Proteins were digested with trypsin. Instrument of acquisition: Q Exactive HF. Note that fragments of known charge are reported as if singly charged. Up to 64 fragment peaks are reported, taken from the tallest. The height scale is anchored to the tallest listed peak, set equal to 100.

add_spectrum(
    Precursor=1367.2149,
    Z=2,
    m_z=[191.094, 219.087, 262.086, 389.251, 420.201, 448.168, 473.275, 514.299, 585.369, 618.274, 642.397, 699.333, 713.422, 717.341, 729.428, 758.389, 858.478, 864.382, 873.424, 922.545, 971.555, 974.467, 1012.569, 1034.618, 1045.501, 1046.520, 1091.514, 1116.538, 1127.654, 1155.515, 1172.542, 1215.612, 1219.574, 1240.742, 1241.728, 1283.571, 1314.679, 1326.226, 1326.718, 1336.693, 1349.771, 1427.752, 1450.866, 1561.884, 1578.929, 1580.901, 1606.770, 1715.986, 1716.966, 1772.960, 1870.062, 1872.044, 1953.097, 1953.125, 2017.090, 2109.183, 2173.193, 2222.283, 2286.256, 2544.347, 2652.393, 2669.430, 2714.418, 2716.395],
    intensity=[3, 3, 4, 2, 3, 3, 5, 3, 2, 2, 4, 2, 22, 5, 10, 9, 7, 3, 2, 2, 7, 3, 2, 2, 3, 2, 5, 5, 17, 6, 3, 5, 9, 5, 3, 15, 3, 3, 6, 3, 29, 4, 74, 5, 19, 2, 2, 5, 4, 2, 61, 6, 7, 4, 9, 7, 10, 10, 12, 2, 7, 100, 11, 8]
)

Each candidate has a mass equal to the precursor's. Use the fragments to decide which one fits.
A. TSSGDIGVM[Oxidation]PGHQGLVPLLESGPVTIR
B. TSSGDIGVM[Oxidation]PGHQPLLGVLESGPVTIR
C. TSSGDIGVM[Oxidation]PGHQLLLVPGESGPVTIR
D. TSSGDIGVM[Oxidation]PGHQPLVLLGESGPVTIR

Option B. How many b and y ions does each candidate match? 20 for A, 23 for B, 19 for C and 20 for D.

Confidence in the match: confident
Labelled peaks: 389.251 = y3, 420.201 = internal PGHQ, 448.168 = b5, 585.369 = y5, 618.274 = b7, 642.397 = y6, 699.333 = b8-H2O, 717.341 = b8, 729.428 = y7, 858.478 = y8, 864.382 = b9, 873.424 = b18-NH3²⁺, 971.555 = y9, 1046.520 = b21²⁺, 1091.514 = b12-CH4SO, 1127.654 = y11, 1155.515 = b12, 1219.574 = b13-CH4SO, 1240.742 = y12, 1283.571 = b13, 1450.866 = y14, 1561.884 = y15-NH3, 1578.929 = y15, 1606.770 = b16, 1715.986 = y16, 1870.062 = y18, 1953.097 = y19-CH4SO, 2017.090 = y19, 2109.183 = y21-CH4SO, 2173.193 = y21, 2222.283 = y22-CH4SO, 2286.256 = y22